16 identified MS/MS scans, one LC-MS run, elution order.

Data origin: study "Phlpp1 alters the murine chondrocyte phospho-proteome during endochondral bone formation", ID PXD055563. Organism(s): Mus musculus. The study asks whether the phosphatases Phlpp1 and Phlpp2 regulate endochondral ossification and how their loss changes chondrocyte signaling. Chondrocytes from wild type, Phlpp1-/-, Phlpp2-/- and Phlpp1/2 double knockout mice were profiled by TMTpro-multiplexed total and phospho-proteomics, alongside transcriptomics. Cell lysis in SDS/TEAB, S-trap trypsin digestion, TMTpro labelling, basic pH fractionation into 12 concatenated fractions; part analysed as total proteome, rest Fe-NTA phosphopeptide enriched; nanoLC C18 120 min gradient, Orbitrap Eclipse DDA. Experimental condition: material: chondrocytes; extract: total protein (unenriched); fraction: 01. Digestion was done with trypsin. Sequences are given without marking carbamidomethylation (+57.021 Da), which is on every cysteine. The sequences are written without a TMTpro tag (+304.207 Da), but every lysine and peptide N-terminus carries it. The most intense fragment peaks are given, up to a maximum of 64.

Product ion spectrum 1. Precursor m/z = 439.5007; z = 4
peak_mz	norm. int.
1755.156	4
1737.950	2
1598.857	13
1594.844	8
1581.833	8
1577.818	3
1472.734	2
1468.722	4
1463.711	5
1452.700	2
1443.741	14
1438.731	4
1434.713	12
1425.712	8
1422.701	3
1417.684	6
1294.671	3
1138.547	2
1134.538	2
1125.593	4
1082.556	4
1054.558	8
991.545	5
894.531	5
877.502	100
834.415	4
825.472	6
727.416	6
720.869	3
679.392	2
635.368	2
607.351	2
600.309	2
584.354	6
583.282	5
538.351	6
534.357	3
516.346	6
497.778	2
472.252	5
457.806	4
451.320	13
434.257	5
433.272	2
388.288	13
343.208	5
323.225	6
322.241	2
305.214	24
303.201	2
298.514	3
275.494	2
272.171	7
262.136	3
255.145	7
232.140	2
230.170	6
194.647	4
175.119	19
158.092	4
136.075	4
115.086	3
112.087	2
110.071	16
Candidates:
#1 RYHEEKER (probable, 90%)
Precursor error: +0.9 ppm; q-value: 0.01; Organism: Mus musculus
Interpreted peaks: imm(H) = 110.071, imm(R-NH3) = 112.087, imm(Y) = 136.075, y1-NH3 = 158.092, y1 = 175.119, cleaved tag = 305.214, y5^2 = 497.778, b2-NH3 = 607.351, y7 = 1294.671
Probable co-eluting peptide: EHRPPCAQEAPR (4+, m/z 438.73): y2 = 272.171, y3 = 343.208, y4 = 472.252, y5 = 600.309, b3 = 727.416

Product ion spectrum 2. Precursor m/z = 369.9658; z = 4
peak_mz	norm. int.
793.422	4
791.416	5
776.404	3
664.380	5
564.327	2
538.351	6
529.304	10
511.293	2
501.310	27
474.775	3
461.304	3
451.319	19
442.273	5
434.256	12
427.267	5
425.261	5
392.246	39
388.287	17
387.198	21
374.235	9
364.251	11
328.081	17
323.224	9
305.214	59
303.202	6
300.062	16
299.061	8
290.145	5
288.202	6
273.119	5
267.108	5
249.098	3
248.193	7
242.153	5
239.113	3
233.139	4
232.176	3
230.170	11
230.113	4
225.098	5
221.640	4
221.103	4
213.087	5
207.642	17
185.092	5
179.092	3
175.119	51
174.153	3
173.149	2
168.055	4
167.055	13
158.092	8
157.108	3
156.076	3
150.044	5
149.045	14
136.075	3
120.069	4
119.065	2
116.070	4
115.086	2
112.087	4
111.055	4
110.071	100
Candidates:
#1 SHEKPDR (confident, 99%)
Precursor error: -0.1 ppm; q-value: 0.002; Organism: Mus musculus
Interpreted peaks: imm(H) = 110.071, imm(R-NH3) = 112.087, y1-H2O = 157.108, y1-NH3 = 158.092, y1 = 175.119, internal-PD-CO = 185.092, internal-PD = 213.087, internal-HE-CO = 239.113, internal-HE-H2O = 249.098, internal-HE = 267.108, y2-NH3 = 273.119, y2 = 290.145, cleaved tag = 305.214, a1 = 364.251, y3 = 387.198, b1 = 392.246, y5^2 = 474.775, a2 = 501.310, b2-H2O = 511.293, b2 = 529.304

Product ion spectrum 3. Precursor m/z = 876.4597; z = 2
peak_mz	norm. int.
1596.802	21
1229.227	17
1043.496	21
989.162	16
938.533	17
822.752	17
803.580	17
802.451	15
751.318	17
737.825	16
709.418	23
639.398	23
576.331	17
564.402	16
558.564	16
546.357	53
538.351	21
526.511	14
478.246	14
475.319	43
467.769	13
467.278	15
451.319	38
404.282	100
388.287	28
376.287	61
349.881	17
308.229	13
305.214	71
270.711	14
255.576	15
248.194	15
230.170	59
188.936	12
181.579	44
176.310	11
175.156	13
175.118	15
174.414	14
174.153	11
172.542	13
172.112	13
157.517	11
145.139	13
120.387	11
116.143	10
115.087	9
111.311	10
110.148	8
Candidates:
#1 VAAYCEDTSK (confident, 99%)
Precursor error: -0.5 ppm; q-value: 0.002; Organism: Mus musculus
Interpreted peaks: cleaved tag = 305.214, a1 = 376.287, b1 = 404.282, y1 = 451.319, b2 = 475.319, y2 = 538.351, b3 = 546.357, y3 = 639.398, b4 = 709.418, y6 = 1043.496

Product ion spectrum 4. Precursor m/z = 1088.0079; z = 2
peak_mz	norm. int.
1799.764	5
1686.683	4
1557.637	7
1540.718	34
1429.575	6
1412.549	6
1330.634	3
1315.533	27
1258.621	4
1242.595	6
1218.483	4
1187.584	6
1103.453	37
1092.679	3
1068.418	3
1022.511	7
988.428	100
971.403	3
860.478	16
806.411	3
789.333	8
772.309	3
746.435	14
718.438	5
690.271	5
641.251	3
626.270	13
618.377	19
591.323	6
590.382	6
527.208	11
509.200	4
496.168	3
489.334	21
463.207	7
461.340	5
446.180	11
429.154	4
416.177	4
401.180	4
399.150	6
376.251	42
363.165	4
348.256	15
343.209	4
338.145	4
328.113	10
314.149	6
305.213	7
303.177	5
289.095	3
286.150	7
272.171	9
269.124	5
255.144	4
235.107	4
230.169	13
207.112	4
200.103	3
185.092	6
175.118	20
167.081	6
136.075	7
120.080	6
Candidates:
#1 ALEQNPDDAQYYCQR (confident, 99%)
Precursor error: -0.5 ppm; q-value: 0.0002; Organism: Mus musculus
Interpreted peaks: imm(Y) = 136.075, y1 = 175.118, internal-AQ = 200.103, y2-NH3 = 286.150, internal-CQ = 289.095, y2 = 303.177, cleaved tag = 305.213, internal-PDD = 328.113, a1 = 348.256, internal-AQY = 363.165, b1 = 376.251, internal-PDDA = 399.150, y3-NH3 = 446.180, a2 = 461.340, y3 = 463.207, b2 = 489.334, internal-PDDAQ = 527.208, a3 = 590.382, b3 = 618.377, y4 = 626.270, internal-PDDAQY = 690.271, a4 = 718.438, b4 = 746.435, y5-NH3 = 772.309, y5 = 789.333, b5 = 860.478, y7-NH3 = 971.403, y7 = 988.428, y8 = 1103.453, b8 = 1187.584, y9 = 1218.483, b9 = 1258.621, y10 = 1315.533, y11-NH3 = 1412.549, y11 = 1429.575, y12 = 1557.637, y13 = 1686.683, y14 = 1799.764

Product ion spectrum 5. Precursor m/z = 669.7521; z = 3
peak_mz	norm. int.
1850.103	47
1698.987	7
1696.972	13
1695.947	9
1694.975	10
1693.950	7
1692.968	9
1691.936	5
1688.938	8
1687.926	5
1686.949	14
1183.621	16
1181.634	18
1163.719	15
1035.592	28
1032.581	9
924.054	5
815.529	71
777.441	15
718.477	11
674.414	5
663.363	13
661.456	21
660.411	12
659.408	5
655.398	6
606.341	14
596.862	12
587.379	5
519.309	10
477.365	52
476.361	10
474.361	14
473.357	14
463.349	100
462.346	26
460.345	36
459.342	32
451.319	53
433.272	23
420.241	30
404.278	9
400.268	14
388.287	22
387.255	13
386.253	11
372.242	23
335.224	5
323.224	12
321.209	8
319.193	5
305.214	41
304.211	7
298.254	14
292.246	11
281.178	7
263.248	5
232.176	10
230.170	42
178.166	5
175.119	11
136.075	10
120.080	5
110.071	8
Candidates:
#1 DVSGPKPGPLK (confident, 99%)
Precursor error: -0.1 ppm; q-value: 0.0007; Organism: Mus musculus
Interpreted peaks: cleaved tag = 305.214, b1 = 420.241, y1 = 451.319, b2 = 519.309, internal-GPK = 587.379, b6^2 = 596.862, b3 = 606.341, y3 = 661.456, b4 = 663.363, internal-SGPK = 674.414, y4 = 718.477, y5 = 815.529

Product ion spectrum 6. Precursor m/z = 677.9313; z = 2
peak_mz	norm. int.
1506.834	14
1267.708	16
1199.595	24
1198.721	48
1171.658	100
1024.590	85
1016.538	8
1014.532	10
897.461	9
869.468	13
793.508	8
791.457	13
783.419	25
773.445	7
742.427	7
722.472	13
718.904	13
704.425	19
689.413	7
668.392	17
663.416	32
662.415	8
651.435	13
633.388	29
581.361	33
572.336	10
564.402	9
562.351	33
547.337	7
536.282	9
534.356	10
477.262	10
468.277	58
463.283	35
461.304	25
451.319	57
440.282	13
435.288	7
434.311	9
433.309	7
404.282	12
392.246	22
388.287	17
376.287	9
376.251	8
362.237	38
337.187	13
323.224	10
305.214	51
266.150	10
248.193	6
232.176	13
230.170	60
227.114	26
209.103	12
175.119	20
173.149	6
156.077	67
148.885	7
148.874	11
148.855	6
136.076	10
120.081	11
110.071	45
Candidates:
#1 SAVAASLK (confident, 99%)
Precursor error: +0.3 ppm; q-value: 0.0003; Organism: Mus musculus
Interpreted peaks: cleaved tag = 305.214, b1 = 392.246, y1-H2O = 433.309, a2 = 435.288, y1 = 451.319, b2 = 463.283, a3 = 534.356, b3 = 562.351, y2 = 564.402, b4 = 633.388, y3 = 651.435, b5 = 704.425, y4 = 722.472, b6-H2O = 773.445, b6 = 791.457, y5 = 793.508

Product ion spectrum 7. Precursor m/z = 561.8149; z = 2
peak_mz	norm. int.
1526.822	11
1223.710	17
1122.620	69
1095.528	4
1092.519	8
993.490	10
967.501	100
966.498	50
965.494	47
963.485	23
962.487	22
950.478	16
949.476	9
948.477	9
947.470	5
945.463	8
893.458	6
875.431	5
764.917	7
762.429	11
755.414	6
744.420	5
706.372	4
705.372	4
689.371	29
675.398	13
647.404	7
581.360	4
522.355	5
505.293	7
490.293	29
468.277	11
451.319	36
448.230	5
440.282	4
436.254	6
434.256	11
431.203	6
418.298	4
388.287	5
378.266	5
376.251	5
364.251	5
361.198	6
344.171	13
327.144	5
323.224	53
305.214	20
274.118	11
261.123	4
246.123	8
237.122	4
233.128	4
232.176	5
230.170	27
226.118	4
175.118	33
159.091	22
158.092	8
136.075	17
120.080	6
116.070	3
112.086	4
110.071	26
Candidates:
#1 EAGLSWR (confident, 99%)
Precursor error: -0.1 ppm; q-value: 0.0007; Organism: Mus musculus
Interpreted peaks: imm(R-NH3) = 112.086, y1-NH3 = 158.092, imm(W) = 159.091, y1 = 175.118, cleaved tag = 305.214, y2-NH3 = 344.171, y2 = 361.198, y3-NH3 = 431.203, b1 = 434.256, y3 = 448.230, b2 = 505.293, a4 = 647.404, b4 = 675.398, y6 = 689.371, b5-H2O = 744.420, b5 = 762.429, p = 1122.620

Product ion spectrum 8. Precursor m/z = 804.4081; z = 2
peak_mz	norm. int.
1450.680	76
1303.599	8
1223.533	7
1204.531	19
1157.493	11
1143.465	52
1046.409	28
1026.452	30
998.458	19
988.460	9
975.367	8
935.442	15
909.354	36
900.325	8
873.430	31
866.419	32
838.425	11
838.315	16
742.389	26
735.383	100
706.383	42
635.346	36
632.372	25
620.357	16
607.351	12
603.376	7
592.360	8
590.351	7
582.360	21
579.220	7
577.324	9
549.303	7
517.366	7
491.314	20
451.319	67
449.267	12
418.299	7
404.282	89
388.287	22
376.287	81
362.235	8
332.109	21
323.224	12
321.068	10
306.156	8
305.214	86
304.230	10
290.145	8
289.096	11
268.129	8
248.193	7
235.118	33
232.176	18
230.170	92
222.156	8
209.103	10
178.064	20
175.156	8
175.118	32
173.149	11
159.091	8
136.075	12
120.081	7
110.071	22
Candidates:
#1 VSEDMCMK (confident, 99%)
Precursor error: +0.1 ppm; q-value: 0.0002; Organism: Mus musculus
Interpreted peaks: cleaved tag = 305.214, internal-SED = 332.109, a1 = 376.287, b1 = 404.282, y1 = 451.319, b2 = 491.314, y2 = 582.360, a3 = 592.360, b3 = 620.357, b4 = 735.383, y3 = 742.389, a5 = 838.425, b5 = 866.419, y4 = 873.430, y5 = 988.460, a6 = 998.458, b6 = 1026.452, b7 = 1157.493, y7 = 1204.531
Probable co-eluting peptide: GSWACCQLPHAVCCEDR (3+, m/z 804.02): y1 = 175.118, y2 = 290.145, b2 = 449.267, y4 = 579.220, b3 = 635.346, b4 = 706.383, y6 = 838.315, y7 = 909.354, y8 = 1046.409, y9 = 1143.465

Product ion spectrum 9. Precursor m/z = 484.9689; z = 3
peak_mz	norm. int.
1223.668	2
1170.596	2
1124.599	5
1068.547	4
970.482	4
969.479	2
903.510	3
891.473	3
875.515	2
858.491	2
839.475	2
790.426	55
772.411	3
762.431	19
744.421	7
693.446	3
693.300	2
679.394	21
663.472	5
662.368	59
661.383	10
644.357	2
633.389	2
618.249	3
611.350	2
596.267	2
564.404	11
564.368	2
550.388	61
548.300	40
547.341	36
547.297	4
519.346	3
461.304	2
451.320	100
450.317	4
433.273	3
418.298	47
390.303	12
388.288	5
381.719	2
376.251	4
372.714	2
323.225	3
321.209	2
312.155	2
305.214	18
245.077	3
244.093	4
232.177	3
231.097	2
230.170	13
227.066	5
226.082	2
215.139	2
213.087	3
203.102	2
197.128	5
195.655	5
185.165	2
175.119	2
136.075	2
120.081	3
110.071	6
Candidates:
#1 IEDQIVK (probable, 90%)
Precursor error: +0.3 ppm; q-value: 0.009
Interpreted peaks: internal-ED-H2O = 227.066, internal-DQ = 244.093, internal-ED = 245.077, cleaved tag = 305.214, a1 = 390.303, b1 = 418.298, y1 = 451.320, a2 = 519.346, b2 = 547.341, y2 = 550.388, b3-H2O = 644.357, b3 = 662.368, y3 = 663.472, a4 = 762.431, b4-H2O = 772.411, b4 = 790.426, a5 = 875.515, b5 = 903.510

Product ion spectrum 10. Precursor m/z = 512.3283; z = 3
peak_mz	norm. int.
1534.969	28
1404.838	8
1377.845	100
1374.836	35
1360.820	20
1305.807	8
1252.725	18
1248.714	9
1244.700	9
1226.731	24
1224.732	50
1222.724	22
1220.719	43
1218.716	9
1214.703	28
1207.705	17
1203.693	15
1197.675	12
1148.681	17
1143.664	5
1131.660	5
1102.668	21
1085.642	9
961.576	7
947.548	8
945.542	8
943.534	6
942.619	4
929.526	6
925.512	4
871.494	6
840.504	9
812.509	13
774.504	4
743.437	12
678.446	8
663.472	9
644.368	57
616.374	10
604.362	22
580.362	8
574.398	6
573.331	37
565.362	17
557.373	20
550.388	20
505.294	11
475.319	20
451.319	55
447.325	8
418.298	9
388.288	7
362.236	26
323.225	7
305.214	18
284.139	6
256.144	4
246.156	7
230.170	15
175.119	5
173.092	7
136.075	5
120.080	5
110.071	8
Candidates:
#1 IRPWINK (probable, 90%)
Precursor error: -0.6 ppm; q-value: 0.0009; Organism: Mus musculus
Interpreted peaks: cleaved tag = 305.214, b1 = 418.298, y1 = 451.319, b2-NH3 = 557.373, y2 = 565.362, b2 = 574.398, y3 = 678.446, b4-NH3 = 840.504, y5 = 961.576, p = 1534.969

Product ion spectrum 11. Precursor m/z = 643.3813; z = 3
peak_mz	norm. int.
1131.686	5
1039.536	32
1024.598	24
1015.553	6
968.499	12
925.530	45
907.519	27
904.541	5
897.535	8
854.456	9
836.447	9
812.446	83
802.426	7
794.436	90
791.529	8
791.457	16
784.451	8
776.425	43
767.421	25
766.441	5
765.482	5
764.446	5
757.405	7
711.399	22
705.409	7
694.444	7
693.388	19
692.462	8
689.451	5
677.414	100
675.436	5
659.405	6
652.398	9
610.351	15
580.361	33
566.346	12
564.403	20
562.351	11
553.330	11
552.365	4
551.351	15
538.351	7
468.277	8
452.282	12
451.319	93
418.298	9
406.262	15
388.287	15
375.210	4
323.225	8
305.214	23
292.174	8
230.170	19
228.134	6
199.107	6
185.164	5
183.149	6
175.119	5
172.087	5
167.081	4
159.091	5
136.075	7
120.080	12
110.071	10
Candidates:
#1 TFGTTIVINPEK (confident, 99%)
Precursor error: -2.8 ppm; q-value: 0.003; Organism: Mus musculus
Interpreted peaks: imm(F) = 120.080, internal-IN = 228.134, cleaved tag = 305.214, b1 = 406.262, y1 = 451.319, b2 = 553.330, y2-H2O = 562.351, y2 = 580.361, b3 = 610.351, y3-H2O = 659.405, y3 = 677.414, b4-H2O = 693.388, b4 = 711.399, a5 = 784.451, y4 = 791.457, b5-H2O = 794.436, b5 = 812.446, a6 = 897.535, y5 = 904.541, b6-H2O = 907.519, b6 = 925.530, b7 = 1024.598

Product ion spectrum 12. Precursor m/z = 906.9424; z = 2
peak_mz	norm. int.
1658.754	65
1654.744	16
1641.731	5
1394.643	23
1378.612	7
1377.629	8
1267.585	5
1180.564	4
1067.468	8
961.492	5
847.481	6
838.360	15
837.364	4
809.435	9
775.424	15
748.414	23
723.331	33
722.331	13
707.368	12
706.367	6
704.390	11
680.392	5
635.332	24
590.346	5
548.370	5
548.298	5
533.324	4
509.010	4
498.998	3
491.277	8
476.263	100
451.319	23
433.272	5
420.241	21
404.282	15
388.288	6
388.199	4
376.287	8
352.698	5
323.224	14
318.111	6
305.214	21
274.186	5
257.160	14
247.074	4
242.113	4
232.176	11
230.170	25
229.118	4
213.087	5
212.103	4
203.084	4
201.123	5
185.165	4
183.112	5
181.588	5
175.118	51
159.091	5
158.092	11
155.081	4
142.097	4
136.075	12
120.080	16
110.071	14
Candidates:
#1 DQSLVEDMDAMVR (confident, 99%)
Precursor error: -0.9 ppm; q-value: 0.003; Organism: Mus musculus
Interpreted peaks: y1-NH3 = 158.092, y1 = 175.118, y2-NH3 = 257.160, y2 = 274.186, cleaved tag = 305.214, internal-MDA = 318.111, y3-NH3 = 388.199, b1 = 420.241, y4 = 476.263, b2 = 548.298, b3 = 635.332, y6 = 722.331, b4 = 748.414, y7 = 837.364, b5 = 847.481

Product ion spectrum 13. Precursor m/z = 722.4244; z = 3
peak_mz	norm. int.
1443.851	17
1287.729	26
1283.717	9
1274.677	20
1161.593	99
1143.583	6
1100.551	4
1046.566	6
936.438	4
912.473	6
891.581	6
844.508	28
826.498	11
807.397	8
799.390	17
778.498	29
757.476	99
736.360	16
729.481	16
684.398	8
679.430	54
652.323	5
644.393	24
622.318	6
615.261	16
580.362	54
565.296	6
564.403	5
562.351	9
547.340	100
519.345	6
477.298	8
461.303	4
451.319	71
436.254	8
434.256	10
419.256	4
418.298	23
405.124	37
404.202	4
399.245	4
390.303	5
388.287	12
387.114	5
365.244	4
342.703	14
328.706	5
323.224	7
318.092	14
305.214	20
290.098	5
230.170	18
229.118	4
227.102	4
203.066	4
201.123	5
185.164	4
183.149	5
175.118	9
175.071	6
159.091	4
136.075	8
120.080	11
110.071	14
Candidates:
#1 LEPISSDDLLVVEK (confident, 99%)
Precursor error: +1.2 ppm; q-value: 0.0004; Organism: Mus musculus
Interpreted peaks: internal-SS = 175.071, internal-IS = 201.123, internal-SD = 203.066, internal-EP = 227.102, internal-DL = 229.118, internal-SSD = 290.098, cleaved tag = 305.214, internal-SDD = 318.092, a1 = 390.303, internal-SSDD = 405.124, b1 = 418.298, y1 = 451.319, a2 = 519.345, b2 = 547.340, y2-H2O = 562.351, y2 = 580.362, internal-PISSDD = 615.261, b3 = 644.393, y3 = 679.430, a4 = 729.481, b4 = 757.476, y4 = 778.498, b5-H2O = 826.498, b5 = 844.508, y5 = 891.581, b7 = 1046.566, b8-H2O = 1143.583, b8 = 1161.593, b9 = 1274.677

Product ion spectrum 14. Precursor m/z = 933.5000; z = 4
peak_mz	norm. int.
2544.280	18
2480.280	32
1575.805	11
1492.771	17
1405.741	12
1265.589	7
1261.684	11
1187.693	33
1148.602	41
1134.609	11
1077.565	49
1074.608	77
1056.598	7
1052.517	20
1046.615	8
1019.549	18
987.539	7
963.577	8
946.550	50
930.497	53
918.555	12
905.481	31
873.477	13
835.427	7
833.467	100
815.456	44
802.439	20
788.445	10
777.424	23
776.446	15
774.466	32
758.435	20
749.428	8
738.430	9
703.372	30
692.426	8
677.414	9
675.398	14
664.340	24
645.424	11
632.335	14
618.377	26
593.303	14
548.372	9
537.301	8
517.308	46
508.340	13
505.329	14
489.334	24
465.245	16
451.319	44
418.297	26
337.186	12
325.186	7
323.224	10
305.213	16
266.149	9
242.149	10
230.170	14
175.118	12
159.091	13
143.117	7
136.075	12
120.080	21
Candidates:
#1 LAEGTGLQIPPAAQQALQM[+15.9949]SGSLAFGAVADLQTR (confident, 99%)
Precursor error: +0.7 ppm; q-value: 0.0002
Interpreted peaks: imm(F) = 120.080, y1 = 175.118, internal-LQ = 242.149, internal-PPA = 266.149, cleaved tag = 305.213, internal-PPAA = 337.186, b1 = 418.297, internal-PPAAQ = 465.245, b2 = 489.334, y4 = 517.308, internal-PPAAQQ = 593.303, b3 = 618.377, y5 = 632.335, b4 = 675.398, y6 = 703.372, b5-H2O = 758.435, b5 = 776.446, y7 = 802.439, b6-H2O = 815.456, b6 = 833.467, y8 = 873.477, a7 = 918.555, y9 = 930.497, b7 = 946.550, a8 = 1046.615, b8-H2O = 1056.598, b8 = 1074.608, y10 = 1077.565, y11 = 1148.602, b9 = 1187.693, y12 = 1261.684, y14 = 1405.741, y15 = 1492.771, y16-CH4SO = 1575.805, y25-CH4SO = 2480.280, y25 = 2544.280

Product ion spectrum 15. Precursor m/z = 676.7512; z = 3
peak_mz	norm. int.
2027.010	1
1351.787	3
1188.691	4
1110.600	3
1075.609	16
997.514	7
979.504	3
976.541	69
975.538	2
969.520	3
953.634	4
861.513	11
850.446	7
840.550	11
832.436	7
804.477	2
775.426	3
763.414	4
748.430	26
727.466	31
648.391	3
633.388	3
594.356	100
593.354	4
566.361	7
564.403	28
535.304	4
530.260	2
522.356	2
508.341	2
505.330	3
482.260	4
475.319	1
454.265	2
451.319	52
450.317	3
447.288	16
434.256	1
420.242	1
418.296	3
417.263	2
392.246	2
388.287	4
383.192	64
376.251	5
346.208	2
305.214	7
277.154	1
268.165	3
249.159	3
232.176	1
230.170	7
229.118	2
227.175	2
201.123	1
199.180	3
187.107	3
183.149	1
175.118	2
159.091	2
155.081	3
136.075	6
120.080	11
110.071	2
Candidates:
#1 AAFPGLDVLIYLK (confident, 99%)
Precursor error: +0.1 ppm; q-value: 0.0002; Organism: Mus musculus
Interpreted peaks: imm(F) = 120.080, imm(Y) = 136.075, internal-PG = 155.081, internal-LI-CO = 199.180, internal-LD-CO = 201.123, internal-LI = 227.175, internal-LD = 229.118, internal-IY-CO = 249.159, internal-PGL = 268.165, internal-IY = 277.154, cleaved tag = 305.214, b1 = 376.251, internal-PGLD = 383.192, b2 = 447.288, y1 = 451.319, internal-PGLDV = 482.260, y2 = 564.403, a3 = 566.361, b3 = 594.356, y3 = 727.466, b5 = 748.430, y4 = 840.550, b6 = 861.513, y5 = 953.634, b7 = 976.541, b8 = 1075.609, b9 = 1188.691

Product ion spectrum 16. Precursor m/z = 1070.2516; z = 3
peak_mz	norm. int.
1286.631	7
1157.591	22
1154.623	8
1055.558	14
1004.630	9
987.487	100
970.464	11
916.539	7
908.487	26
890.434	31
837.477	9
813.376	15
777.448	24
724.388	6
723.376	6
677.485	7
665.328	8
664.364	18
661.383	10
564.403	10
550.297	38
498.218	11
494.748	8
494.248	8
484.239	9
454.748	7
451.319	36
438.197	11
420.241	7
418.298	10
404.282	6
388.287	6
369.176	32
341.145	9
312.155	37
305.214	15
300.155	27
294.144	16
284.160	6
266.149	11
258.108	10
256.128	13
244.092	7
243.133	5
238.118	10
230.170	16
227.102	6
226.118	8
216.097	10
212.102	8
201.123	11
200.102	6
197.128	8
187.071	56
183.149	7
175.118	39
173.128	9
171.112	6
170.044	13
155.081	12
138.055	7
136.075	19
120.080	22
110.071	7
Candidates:
#1 DMIIMFVDSYDVILASSPTELLK (probable, 90%)
Precursor error: +0.7 ppm; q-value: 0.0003; Organism: Mus musculus
Interpreted peaks: imm(F) = 120.080, imm(Y) = 136.075, cleaved tag = 305.214, b1 = 420.241, y1 = 451.319, y2 = 564.403, b3 = 664.364, y3 = 677.485, b4 = 777.448, b5 = 908.487, y6 = 1004.630, b6 = 1055.558, b7 = 1154.623